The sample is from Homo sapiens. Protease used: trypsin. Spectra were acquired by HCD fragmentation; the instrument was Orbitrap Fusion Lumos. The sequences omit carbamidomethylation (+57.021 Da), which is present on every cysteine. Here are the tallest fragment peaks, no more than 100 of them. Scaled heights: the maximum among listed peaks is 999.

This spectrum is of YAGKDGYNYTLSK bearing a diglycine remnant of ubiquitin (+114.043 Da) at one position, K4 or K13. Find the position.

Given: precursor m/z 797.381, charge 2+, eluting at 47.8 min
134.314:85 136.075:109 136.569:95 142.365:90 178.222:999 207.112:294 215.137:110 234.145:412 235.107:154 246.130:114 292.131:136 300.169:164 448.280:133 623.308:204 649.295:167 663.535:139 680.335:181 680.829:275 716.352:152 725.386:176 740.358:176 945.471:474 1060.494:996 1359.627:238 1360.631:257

The assignment to K4 agrees with y2 at 234.145, y8 at 945.471 and y9 at 1060.494, while the assignment to K13 does not. It is on K4, making the peptide YAGK[GG]DGYNYTLSK.

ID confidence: high, 99%
Ions assigned:
y2: 234.15
y4: 448.28
y6: 725.39
y8: 945.47
y9: 1060.49
y11(2+): 680.34
b2: 235.11
b3: 292.13
b5: 649.30
b11: 1360.63
a2: 207.11
int(GK[GG]): 300.17
imm Y: 136.08